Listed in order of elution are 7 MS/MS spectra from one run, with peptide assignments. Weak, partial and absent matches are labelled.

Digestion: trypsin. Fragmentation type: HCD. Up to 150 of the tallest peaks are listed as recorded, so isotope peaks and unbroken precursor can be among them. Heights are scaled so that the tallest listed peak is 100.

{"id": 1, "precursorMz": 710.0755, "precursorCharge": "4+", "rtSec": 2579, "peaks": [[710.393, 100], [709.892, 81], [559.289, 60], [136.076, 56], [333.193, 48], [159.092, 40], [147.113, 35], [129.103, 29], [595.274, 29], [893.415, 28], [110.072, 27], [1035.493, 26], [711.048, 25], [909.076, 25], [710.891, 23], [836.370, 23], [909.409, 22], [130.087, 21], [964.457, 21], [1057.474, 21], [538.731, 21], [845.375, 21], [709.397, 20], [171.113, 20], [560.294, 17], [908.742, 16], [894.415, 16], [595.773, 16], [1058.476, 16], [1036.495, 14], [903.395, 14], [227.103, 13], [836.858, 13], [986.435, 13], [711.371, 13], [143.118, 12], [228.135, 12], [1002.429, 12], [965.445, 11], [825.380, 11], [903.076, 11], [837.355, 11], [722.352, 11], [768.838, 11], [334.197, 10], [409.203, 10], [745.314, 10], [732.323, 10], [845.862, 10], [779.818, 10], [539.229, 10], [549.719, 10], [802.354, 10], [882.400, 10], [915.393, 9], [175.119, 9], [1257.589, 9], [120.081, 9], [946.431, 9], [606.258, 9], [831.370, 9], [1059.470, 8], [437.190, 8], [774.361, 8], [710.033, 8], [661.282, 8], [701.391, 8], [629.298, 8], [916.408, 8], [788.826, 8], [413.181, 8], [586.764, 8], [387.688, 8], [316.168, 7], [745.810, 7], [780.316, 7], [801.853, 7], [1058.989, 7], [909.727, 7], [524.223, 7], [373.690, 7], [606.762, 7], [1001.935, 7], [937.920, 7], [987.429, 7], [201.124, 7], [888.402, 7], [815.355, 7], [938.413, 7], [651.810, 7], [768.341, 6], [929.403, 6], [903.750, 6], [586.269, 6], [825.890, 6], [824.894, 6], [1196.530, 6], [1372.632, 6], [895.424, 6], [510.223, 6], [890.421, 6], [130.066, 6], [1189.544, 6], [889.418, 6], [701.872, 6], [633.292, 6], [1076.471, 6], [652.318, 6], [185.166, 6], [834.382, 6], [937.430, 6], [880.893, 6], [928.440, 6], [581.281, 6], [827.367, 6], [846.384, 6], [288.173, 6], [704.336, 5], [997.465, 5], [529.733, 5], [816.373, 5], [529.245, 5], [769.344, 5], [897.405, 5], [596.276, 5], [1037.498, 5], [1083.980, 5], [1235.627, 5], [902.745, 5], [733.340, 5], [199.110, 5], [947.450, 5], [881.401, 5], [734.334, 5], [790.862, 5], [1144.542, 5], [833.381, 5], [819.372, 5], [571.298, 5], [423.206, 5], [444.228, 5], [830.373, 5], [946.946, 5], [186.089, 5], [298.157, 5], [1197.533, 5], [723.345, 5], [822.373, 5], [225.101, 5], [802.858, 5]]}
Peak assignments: no assignments
Ranked matches: unknown

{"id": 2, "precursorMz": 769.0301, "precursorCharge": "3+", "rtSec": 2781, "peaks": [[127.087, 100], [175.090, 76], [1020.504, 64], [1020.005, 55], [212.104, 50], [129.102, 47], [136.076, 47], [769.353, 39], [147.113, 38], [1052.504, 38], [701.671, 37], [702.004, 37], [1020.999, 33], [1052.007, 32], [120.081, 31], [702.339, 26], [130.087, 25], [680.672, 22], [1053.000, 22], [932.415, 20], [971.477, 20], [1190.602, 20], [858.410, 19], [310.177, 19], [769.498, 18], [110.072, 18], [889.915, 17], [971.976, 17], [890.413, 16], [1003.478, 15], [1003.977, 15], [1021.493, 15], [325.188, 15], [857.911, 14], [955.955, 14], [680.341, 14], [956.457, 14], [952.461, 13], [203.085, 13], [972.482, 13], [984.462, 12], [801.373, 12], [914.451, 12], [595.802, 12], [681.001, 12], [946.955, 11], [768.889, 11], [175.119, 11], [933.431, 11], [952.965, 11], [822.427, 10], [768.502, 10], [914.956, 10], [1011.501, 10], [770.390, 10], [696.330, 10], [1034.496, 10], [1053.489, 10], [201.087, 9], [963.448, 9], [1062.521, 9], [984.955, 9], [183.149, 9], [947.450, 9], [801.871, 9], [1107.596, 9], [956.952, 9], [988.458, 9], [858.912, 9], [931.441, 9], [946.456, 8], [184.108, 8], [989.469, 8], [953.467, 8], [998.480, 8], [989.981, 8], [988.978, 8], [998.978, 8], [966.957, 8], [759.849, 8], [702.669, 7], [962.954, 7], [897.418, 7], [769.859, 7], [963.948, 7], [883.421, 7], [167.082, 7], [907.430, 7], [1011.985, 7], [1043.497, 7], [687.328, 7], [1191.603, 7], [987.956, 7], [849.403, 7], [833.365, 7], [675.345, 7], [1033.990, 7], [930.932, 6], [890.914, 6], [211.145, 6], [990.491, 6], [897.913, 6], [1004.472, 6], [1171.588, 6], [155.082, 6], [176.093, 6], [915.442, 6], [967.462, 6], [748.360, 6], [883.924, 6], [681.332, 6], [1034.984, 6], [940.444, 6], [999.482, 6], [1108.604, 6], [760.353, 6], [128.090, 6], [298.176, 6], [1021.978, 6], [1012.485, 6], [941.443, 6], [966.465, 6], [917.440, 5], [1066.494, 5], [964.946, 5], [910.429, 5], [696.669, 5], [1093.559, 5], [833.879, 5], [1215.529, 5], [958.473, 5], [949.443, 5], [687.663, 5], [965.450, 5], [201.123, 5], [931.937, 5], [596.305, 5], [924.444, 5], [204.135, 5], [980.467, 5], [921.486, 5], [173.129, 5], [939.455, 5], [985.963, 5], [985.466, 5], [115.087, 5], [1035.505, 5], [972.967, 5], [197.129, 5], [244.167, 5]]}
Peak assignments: Imm-F at 120.081, y_1-H2O at 129.102, y_1-NH3 at 130.087, Imm-Y at 136.076, y_1 at 147.113, a_2 at 175.090, a_2 13C at 176.093, b_2 at 203.085, y_2 at 310.177, int PNI at 325.188, y_19^3+ at 701.671, y_19^3+ 13C at 702.004, y_19^3+ 13C2 at 702.339, y_19^3+ 13C3 at 702.669, y_14^2+ at 759.849, y_14^2+ 13C at 760.353, y_15-CH4SO^2+ at 801.373, y_15-CH4SO^2+ 13C at 801.871, y_15^2+ at 833.365, y_16-CH4SO^2+ at 857.911, y_16-CH4SO^2+ 13C at 858.410, y_16-CH4SO^2+ 13C2 at 858.912, y_16^2+ at 889.915, y_16^2+ 13C at 890.413, y_16^2+ 13C2 at 890.914, y_9 at 910.429, y_17-CH4SO^2+ at 914.451, y_17-CH4SO^2+ 13C at 914.956, y_17^2+ at 946.456, y_17^2+ 13C at 946.955, y_17^2+ 13C2 at 947.450, y_18-CH4SO^2+ at 971.477, y_18-CH4SO^2+ 13C at 971.976, y_18-CH4SO^2+ 13C2 at 972.482, y_18^2+ at 1003.478, y_18^2+ 13C at 1003.977, y_18^2+ 13C2 at 1004.472, y_19-CH4SO^2+ at 1020.005, y_19-CH4SO^2+ 13C at 1020.504, y_19-CH4SO^2+ 13C2 at 1020.999, y_19-CH4SO^2+ 13C3 at 1021.493, y_19-NH3^2+ at 1043.497, y_19^2+ at 1052.007, y_19^2+ 13C at 1052.504, y_19^2+ 13C2 at 1053.000, y_12 at 1215.529
Ranked matches:
1. AMPNILM[Oxidation]FRPADGNETAGAYK with a sodium ion in place of a proton (+21.982 Da); the site is not settled	very likely, 90%

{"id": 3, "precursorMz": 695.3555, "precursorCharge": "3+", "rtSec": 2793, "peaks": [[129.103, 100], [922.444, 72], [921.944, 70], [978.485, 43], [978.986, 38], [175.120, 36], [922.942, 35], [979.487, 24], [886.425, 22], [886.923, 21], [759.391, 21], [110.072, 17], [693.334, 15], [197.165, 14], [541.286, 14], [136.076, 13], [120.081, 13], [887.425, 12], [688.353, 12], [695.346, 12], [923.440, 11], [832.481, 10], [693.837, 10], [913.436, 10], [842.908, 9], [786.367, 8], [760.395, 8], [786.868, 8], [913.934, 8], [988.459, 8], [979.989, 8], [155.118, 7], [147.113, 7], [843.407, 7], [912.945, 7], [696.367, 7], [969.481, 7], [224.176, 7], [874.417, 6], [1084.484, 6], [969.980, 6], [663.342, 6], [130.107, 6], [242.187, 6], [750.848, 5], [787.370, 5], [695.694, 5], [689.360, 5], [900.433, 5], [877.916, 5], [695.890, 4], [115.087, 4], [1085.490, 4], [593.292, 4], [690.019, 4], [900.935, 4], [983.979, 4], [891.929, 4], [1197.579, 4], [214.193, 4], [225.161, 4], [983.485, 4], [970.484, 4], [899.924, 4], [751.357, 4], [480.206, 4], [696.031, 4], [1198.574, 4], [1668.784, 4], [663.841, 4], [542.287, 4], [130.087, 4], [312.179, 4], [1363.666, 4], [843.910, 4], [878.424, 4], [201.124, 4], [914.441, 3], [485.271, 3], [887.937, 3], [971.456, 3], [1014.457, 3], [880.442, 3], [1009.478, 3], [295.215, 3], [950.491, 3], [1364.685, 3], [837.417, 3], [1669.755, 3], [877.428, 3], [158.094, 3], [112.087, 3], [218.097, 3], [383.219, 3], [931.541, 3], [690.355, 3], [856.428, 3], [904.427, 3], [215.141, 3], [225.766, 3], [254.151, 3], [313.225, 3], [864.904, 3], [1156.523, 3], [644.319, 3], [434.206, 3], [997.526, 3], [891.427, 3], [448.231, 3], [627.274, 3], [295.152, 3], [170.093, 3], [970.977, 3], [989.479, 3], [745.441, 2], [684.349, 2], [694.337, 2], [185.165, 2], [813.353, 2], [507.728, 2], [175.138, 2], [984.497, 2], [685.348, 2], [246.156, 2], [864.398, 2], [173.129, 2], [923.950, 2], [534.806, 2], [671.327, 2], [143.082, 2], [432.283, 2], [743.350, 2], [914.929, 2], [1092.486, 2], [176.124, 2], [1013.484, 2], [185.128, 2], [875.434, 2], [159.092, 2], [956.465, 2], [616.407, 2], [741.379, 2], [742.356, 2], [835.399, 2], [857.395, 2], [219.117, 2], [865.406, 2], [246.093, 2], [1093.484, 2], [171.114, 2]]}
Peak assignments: Imm-H at 110.072, Imm-R-NH3 at 112.087, Imm-F at 120.081, Imm-Y at 136.076, y_1-NH3 at 158.094, int SL-CO at 173.129, y_1 at 175.120, y_1 13C at 176.124, int LA at 185.128, int SL at 201.124, a_2 at 214.193, b_2-H2O at 224.176, b_2-NH3 at 225.161, b_2 at 242.187, y_2-NH3 at 295.152, b_3-H2O at 295.215, y_2 at 312.179, b_3 at 313.225, y_3 at 383.219, y_5 at 541.286, y_5 13C at 542.287, b_12^2+ at 663.342, b_12^2+ 13C at 663.841, y_6-NH3 at 671.327, y_6 at 688.353, y_6 13C at 689.360, y_7-H2O at 741.379, y_13^2+ at 750.848, y_7 at 759.391, y_7 13C at 760.395, y_14^2+ at 786.367, y_14^2+ 13C at 786.868, y_14^2+ 13C2 at 787.370, y_15^2+ at 842.908, y_15^2+ 13C at 843.407, y_15^2+ 13C2 at 843.910, y_8-NH3 at 857.395, y_8 at 874.417, y_16-H2O^2+ at 877.428, y_16-NH3^2+ at 877.916, y_16-NH3^2+ 13C at 878.424, y_16^2+ at 886.425, y_16^2+ 13C at 886.923, y_16^2+ 13C2 at 887.425, y_17-H2O^2+ at 912.945, y_17-NH3^2+ at 913.436, y_17-NH3^2+ 13C at 913.934, y_17-NH3^2+ 13C2 at 914.441, y_17^2+ at 921.944, y_17^2+ 13C at 922.444, y_17^2+ 13C2 at 922.942, y_17^2+ 13C3 at 923.440, y_18-H2O^2+ at 969.481, y_18-H2O^2+ 13C at 969.980, y_18-H2O^2+ 13C2 at 970.484, y_18^2+ at 978.485, y_18^2+ 13C at 978.986, y_18^2+ 13C2 at 979.487, y_18^2+ 13C3 at 979.989, y_9 at 988.459
Ranked matches:
1. KLASLADLYVNDAFGTAHR and a sodium ion in place of a proton (+21.982 Da), position not fixed by the fragments	very likely, 90%

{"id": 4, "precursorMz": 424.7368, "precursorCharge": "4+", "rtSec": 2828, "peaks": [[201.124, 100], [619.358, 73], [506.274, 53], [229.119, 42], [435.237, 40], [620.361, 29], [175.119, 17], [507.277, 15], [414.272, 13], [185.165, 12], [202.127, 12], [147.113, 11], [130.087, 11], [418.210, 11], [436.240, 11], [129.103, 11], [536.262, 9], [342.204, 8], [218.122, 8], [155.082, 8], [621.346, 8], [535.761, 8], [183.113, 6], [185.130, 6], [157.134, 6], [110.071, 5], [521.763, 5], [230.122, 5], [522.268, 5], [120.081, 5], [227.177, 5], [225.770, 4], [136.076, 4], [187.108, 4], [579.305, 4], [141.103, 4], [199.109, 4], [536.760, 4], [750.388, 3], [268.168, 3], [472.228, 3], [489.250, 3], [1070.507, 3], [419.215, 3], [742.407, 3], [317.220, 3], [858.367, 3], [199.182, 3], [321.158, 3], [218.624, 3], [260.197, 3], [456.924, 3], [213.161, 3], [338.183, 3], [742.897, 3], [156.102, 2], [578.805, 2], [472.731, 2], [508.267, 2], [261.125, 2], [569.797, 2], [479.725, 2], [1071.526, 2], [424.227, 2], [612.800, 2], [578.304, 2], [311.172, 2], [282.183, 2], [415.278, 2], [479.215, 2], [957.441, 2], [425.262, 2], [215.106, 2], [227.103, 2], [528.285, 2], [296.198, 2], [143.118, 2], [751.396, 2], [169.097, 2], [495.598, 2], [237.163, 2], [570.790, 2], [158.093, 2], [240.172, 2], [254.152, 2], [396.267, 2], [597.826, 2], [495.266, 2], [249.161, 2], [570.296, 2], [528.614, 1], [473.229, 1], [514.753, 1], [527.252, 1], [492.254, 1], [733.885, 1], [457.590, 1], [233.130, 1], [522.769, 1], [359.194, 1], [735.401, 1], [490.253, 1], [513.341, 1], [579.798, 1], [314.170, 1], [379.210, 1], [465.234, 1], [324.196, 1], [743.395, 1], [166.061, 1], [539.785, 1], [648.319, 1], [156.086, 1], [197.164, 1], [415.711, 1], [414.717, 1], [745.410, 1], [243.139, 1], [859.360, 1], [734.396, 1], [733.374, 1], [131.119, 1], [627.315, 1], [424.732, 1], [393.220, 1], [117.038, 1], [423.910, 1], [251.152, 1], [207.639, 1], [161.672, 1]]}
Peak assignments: Imm-H at 110.071, y_1-H2O at 129.103, y_1-NH3 at 130.087, y_1 at 147.113, a_2 at 185.165, y_4^2+ at 207.639, b_2 at 213.161, y_2 at 260.197, y_3 at 317.220, y_4 at 414.272, b_7^2+ at 414.717, y_4 13C at 415.278, y_12^3+ at 456.924, y_13^3+ at 495.266, y_13^3+ 13C at 495.598, y_5 at 513.341, b_9-NH3^2+ at 527.252, y_14^3+ at 528.285, b_9^2+ at 535.761, b_9^2+ 13C at 536.262, b_9^2+ 13C2 at 536.760, y_10-H2O^2+ at 569.797, y_10-H2O^2+ 13C at 570.296, y_10^2+ at 578.805, y_13-NH3^2+ at 733.885, y_13^2+ at 742.407, b_9 at 1070.507
Ranked matches:
1. IVDVLHEQNIVPGIK, carrying a sodium ion in place of a proton (+21.982 Da) at an undetermined site	toss-up, 40%

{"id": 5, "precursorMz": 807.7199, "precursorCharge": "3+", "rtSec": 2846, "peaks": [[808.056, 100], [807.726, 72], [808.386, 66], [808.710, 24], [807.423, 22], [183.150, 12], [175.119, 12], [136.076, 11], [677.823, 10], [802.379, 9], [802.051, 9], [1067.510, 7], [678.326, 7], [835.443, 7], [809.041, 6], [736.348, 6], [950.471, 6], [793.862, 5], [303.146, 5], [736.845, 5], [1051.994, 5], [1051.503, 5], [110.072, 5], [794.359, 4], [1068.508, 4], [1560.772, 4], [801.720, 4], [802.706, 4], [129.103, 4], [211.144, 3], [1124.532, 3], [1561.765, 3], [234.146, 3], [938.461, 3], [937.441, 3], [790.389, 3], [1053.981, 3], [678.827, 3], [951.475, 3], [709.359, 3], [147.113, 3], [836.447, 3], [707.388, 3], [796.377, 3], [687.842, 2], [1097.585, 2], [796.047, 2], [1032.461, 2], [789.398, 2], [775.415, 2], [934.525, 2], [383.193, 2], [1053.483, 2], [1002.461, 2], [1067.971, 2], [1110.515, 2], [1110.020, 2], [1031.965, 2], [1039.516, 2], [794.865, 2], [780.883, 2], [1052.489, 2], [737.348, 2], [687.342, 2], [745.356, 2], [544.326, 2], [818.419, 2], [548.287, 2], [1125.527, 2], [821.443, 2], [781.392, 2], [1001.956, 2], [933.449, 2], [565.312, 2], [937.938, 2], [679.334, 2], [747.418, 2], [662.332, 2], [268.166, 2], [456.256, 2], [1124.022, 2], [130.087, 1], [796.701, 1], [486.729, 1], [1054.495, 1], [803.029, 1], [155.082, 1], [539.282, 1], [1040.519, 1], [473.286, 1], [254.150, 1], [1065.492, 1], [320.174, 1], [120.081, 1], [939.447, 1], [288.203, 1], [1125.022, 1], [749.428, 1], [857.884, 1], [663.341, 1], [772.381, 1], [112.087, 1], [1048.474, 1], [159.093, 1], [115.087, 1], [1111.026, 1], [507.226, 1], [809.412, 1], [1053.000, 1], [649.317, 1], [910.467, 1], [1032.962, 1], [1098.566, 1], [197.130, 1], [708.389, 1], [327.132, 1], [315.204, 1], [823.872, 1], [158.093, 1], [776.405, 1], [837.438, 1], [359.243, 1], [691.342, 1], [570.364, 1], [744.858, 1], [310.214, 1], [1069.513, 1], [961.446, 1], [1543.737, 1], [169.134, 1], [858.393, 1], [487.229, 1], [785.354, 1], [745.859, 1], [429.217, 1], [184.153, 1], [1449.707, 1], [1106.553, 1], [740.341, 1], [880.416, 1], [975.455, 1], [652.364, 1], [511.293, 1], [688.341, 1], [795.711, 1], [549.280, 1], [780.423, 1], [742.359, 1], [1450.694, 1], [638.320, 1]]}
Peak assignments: Imm-R-NH3 at 112.087, Imm-Y at 136.076, int GP at 155.082, y_1-NH3 at 158.093, y_1 at 175.119, int PL-CO at 183.150, int PL-CO 13C at 184.153, int PL at 211.144, int GPL at 268.166, y_2 at 288.203, b_2-NH3 at 303.146, b_2 at 320.174, y_3 at 359.243, y_4-NH3 at 456.256, y_4 at 473.286, y_5 at 544.326, b_4 at 548.287, y_11^2+ at 649.317, b_5 at 662.332, b_5 13C at 663.341, y_12^2+ at 677.823, y_12^2+ 13C at 678.326, y_12^2+ 13C2 at 678.827, y_12^2+ 13C3 at 679.334, y_6 at 707.388, y_6 13C at 708.389, b_12^2+ at 736.348, b_12^2+ 13C at 736.845, b_12^2+ 13C2 at 737.348, y_13^2+ at 742.359, a_6 at 747.418, b_6 at 775.415, b_13-NH3^2+ at 785.354, b_13^2+ at 793.862, b_13^2+ 13C at 794.359, b_13^2+ 13C2 at 794.865, parent-H2O^3+ at 801.720, parent-NH3^3+ at 802.051, parent-NH3^3+ 13C at 802.379, parent^3+ at 807.726, parent^3+ 13C at 808.056, parent^3+ 13C2 at 808.386, y_7-NH3 at 818.419, y_14^2+ at 823.872, y_7 at 835.443, y_7 13C at 836.447, b_14^2+ at 857.884, b_14^2+ 13C at 858.393, y_15^2+ at 880.416, y_8-NH3 at 933.449, y_16^2+ at 937.441, y_16^2+ 13C at 937.938, b_7 at 938.461, y_8 at 950.471, y_8 13C at 951.475, y_17^2+ at 1001.956, y_17^2+ 13C at 1002.461, b_17^2+ at 1031.965, b_17^2+ 13C at 1032.461, b_17^2+ 13C2 at 1032.962, y_18^2+ at 1051.503, b_8 at 1067.510, b_8 13C at 1068.508, b_8 13C2 at 1069.513, b_19^2+ at 1124.022, b_9 at 1124.532, b_9 13C at 1125.527
Ranked matches:
1. YRVENLYEGPLDDQYANAIR and a sodium ion in place of a proton (+21.982 Da), position not fixed by the fragments	very likely, 90%

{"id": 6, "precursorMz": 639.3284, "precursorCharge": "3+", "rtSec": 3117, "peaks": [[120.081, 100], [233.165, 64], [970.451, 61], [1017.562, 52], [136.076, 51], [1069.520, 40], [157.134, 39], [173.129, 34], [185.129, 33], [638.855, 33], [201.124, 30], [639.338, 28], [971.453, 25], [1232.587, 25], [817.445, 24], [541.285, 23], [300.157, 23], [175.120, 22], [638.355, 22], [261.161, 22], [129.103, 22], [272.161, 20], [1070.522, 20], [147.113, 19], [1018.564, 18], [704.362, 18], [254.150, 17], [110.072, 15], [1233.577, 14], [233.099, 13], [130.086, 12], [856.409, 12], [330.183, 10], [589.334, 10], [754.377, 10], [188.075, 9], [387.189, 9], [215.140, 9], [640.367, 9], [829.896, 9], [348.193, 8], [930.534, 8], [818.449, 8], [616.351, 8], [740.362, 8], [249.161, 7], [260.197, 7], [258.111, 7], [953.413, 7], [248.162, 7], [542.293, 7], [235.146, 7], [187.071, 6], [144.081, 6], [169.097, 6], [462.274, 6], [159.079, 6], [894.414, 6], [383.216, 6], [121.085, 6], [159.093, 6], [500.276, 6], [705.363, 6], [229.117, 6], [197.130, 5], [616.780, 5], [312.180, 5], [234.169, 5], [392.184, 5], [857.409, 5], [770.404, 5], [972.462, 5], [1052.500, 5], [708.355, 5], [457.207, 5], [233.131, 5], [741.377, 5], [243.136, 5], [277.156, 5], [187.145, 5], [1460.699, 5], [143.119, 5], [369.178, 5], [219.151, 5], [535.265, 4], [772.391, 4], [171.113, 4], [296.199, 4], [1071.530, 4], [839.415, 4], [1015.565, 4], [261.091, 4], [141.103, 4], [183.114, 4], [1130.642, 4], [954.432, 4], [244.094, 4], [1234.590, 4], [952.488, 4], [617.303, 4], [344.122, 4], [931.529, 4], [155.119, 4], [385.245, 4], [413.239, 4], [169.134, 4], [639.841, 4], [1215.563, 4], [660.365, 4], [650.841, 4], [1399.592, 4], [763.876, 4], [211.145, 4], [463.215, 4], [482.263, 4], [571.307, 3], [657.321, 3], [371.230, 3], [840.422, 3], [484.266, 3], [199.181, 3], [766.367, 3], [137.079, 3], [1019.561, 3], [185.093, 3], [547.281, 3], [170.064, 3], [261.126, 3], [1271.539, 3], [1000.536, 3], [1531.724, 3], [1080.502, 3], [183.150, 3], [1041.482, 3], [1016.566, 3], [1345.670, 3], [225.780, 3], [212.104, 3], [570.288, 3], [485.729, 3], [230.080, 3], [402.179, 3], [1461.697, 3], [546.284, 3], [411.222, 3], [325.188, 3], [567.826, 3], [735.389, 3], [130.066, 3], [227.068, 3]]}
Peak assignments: Imm-H at 110.072, Imm-F at 120.081, Imm-F 13C at 121.085, Imm-Y at 136.076, Imm-Y 13C at 137.079, a_2 at 157.134, int SL-CO at 173.129, y_1 at 175.120, int SL-H2O at 183.114, b_2 at 185.129, int AD at 187.071, int SL at 201.124, int DL at 229.117, int LY-CO at 249.161, b_3-H2O at 254.150, b_3 at 272.161, int LY at 277.156, int LAD at 300.157, y_2 at 312.180, y_3 at 383.216, b_4 at 385.245, int SLAD at 387.189, int DLY at 392.184, int LADL at 413.239, y_4 at 484.266, y_9^2+ at 485.729, y_10^2+ at 535.265, y_5 at 541.285, y_5 13C at 542.293, b_6 at 571.307, y_7-H2O at 741.377, y_14^2+ at 766.367, y_8 at 856.409, y_8 13C at 857.409, y_9 at 970.451, y_9 13C at 971.453, y_9 13C2 at 972.462, y_10-NH3 at 1052.500, y_10 at 1069.520, y_10 13C at 1070.522, y_10 13C2 at 1071.530, y_11-NH3 at 1215.563, y_11 at 1232.587, y_12 at 1345.670, y_13 at 1460.699, y_13 13C at 1461.697, y_14 at 1531.724
Ranked matches:
1. LASLADLYVND[Dehydrated]AFGTAHR	toss-up, 55%

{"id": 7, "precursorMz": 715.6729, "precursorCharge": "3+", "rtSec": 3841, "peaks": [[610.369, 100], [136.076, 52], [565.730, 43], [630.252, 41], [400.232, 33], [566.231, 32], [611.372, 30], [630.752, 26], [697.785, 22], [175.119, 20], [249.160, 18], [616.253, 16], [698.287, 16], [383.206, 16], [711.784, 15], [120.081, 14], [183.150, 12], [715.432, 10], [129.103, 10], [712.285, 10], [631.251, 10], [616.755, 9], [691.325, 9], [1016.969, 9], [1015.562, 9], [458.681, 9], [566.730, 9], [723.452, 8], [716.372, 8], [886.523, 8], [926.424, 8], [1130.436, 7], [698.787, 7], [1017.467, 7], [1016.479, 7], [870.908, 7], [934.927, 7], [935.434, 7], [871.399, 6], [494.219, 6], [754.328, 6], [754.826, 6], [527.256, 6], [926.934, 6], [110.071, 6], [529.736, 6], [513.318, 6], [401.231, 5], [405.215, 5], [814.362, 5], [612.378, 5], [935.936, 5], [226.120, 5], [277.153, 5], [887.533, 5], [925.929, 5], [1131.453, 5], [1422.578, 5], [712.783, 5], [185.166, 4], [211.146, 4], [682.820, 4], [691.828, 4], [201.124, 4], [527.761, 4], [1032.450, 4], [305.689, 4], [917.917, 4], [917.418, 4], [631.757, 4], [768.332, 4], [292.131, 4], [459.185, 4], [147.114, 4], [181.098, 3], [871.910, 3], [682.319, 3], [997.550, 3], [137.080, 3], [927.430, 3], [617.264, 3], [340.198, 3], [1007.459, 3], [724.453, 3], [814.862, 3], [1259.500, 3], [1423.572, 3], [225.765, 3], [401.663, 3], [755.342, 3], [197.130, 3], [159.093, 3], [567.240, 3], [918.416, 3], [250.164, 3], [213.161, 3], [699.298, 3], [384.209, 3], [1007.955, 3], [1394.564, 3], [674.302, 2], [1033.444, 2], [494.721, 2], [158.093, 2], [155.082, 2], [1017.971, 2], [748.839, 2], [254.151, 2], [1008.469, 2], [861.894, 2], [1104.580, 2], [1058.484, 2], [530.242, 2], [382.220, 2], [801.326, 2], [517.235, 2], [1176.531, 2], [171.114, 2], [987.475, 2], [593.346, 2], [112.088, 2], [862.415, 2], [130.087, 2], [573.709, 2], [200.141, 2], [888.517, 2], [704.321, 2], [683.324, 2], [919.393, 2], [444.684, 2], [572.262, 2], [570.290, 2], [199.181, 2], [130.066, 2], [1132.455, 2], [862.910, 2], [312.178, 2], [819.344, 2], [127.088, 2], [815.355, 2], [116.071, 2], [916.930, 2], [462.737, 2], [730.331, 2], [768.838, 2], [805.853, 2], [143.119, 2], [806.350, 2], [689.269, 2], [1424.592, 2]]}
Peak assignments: Imm-R-NH3 at 112.088, Imm-Y at 136.076, Imm-Y 13C at 137.080, y_1-NH3 at 158.093, y_1 at 175.119, int IP-CO at 183.150, int IP at 211.146, int PQ at 226.120, a_2 at 249.160, a_2 13C at 250.164, b_2 at 277.153, int YQ at 292.131, y_5^2+ at 305.689, y_3-H2O at 382.220, y_3-NH3 at 383.206, y_3-NH3 13C at 384.209, y_3 at 400.232, y_3 13C at 401.231, b_3 at 405.215, y_4 at 513.318, y_5-NH3 at 593.346, y_5 at 610.369, y_5 13C at 611.372, y_5 13C2 at 612.378, y_6 at 723.452, y_6 13C at 724.453, y_12^2+ at 748.839, y_13-NH3^2+ at 805.853, y_13-NH3^2+ 13C at 806.350, y_13^2+ at 814.362, y_13^2+ 13C at 814.862, y_14-H2O^2+ at 861.894, y_14^2+ at 870.908, y_7 at 886.523, y_7 13C at 887.533, y_15-H2O^2+ at 925.929, y_15-NH3^2+ at 926.424, y_15-NH3^2+ 13C at 926.934, y_15-NH3^2+ 13C2 at 927.430, y_15^2+ at 934.927, y_15^2+ 13C at 935.434, y_15^2+ 13C2 at 935.936, y_8-H2O at 997.550, y_16-H2O^2+ at 1007.459, y_16-H2O^2+ 13C at 1007.955, y_8 at 1015.562, y_16^2+ at 1016.479, b_9 at 1130.436, b_10 at 1259.500, a_11 at 1394.564, b_11 at 1422.578, b_11 13C at 1423.572
Ranked matches:
1. IYQLMDNVDEYIPIPQR with a calcium ion in place of two protons (+37.947 Da); the site is not settled	very likely, 90%